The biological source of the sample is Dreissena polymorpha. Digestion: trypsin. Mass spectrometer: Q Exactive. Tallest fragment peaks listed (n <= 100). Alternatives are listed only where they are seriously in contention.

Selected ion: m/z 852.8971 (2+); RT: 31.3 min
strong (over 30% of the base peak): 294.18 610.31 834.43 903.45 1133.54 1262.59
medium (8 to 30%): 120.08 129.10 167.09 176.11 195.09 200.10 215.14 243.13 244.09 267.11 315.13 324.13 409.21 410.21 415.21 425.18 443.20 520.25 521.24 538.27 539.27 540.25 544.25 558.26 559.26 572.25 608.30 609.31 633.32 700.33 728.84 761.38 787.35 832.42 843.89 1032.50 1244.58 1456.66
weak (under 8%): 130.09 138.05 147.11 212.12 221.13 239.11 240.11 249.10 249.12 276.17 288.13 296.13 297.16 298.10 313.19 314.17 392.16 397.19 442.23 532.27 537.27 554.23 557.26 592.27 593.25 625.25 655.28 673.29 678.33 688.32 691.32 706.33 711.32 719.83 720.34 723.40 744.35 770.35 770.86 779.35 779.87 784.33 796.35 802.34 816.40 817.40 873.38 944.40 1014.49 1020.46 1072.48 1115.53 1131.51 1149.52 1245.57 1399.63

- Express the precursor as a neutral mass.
  Computed: 1703.780 Da. Method: (m/z − 1.00728) × 2.

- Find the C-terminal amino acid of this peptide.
  That is leucine or isoleucine (L/I).

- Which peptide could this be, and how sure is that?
  FTGHETEAAQTRDEL
Estimated confidence: very high, 99%
Also possible: none in contention

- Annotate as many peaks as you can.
  532.27 = y4 | 633.32 = y5 | 761.38 = y6 | 832.42 = y7 | 903.45 = y8 | 1032.50 = y9 | 1133.54 = y10 | 1262.59 = y11 | 1399.63 = y12 | 700.33 = y12^2+ | 1456.66 = y13 | 728.84 = y13^2+ | 779.35 = y14^2+ | 249.12 = b2 | 443.20 = b4 | 572.25 = b5 | 673.29 = b6 | 802.34 = b7 | 873.38 = b8 | 944.40 = b9 | 1072.48 = b10 | 787.35 = b14^2+ | 243.13 = y2-H2O | 744.35 = y6-NH3 | 1014.49 = y9-H2O | 1115.53 = y10-H2O | 1244.58 = y11-H2O | 1245.57 = y11-NH3 | 691.32 = y12-H2O^2+ | 719.83 = y13-H2O^2+ | 720.34 = y13-NH3^2+ | 770.35 = y14-H2O^2+ | 770.86 = y14-NH3^2+ | 288.13 = b3-H2O | 554.23 = b5-H2O | 655.28 = b6-H2O | 784.33 = b7-H2O | 221.13 = a2 | 415.21 = a4 | 544.25 = a5 | 843.89 = parent-H2O^2+ | 167.09 = internal-GH-CO | 195.09 = internal-GH | 200.10 = internal-AQ | 239.11 = internal-HE-CO | 249.10 = internal-HE-H2O | 267.11 = internal-HE | 324.13 = internal-GHE | 425.18 = internal-TGHE | 120.08 = immonium F

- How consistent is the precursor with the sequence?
  The theoretical m/z is 852.8948, which gives an error of +2.7 ppm.